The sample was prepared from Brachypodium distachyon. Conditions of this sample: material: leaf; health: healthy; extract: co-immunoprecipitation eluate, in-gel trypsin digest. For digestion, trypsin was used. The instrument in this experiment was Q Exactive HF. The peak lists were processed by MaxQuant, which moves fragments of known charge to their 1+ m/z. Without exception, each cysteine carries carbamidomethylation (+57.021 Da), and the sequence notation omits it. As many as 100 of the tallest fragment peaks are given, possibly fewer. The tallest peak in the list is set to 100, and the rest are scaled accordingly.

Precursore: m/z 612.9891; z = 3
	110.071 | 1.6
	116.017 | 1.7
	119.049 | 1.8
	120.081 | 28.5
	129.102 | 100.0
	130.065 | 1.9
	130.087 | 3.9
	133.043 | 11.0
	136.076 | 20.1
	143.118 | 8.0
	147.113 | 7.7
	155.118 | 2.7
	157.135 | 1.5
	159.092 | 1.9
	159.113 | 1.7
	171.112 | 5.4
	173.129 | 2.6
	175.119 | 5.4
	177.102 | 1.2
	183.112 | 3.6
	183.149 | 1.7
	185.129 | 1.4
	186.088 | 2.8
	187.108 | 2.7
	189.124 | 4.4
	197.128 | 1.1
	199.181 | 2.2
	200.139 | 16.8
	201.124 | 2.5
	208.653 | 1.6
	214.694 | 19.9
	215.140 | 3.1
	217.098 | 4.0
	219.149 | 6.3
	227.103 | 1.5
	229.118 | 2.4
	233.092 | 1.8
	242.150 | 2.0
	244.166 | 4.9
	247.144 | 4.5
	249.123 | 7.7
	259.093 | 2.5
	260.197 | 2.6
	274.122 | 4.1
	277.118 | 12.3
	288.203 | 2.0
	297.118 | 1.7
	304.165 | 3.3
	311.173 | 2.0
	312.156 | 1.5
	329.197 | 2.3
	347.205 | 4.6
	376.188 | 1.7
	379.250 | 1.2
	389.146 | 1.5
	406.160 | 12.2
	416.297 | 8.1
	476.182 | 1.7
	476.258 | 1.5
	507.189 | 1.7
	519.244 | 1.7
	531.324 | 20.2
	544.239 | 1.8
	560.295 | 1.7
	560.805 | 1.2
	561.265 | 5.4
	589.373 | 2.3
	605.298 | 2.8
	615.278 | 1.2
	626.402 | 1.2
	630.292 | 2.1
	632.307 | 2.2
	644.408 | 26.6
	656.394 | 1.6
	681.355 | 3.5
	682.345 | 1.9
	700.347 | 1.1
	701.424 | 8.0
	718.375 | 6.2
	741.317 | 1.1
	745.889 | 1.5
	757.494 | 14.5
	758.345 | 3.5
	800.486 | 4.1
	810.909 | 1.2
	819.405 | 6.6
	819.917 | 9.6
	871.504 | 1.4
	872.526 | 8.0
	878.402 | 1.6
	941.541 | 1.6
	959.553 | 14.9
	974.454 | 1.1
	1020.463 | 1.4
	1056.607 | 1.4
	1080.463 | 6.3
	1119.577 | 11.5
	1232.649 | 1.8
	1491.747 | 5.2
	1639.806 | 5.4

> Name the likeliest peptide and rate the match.
1. AKFEELCSDLIDRLK, confident

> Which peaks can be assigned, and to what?
129.102 -> y1-H2O, 120.081 -> immonium F, 644.408 -> y5, 531.324 -> y4, 200.139 -> b2, 959.553 -> y8, 757.494 -> y6, 406.160 -> internal-FEE, 1119.577 -> y9, 133.043 -> immonium C(cam), 416.297 -> y3, 872.526 -> y7, 147.113 -> y1, 819.405 -> y13++, 1080.463 -> b9, 718.375 -> b6, 347.205 -> b3, 130.087 -> y1-NH3, 183.112 -> b2-NH3, 681.355 -> y11++, 605.298 -> b5, 260.197 -> y2, 329.197 -> b3-H2O, 476.182 -> internal-LCSD, 560.295 -> y9++, 519.244 -> internal-FEEL, 208.653 -> y3++, 878.402 -> b7, 941.541 -> y8-H2O, 379.250 -> y6++, 626.402 -> y5-H2O, 810.909 -> y13-NH3++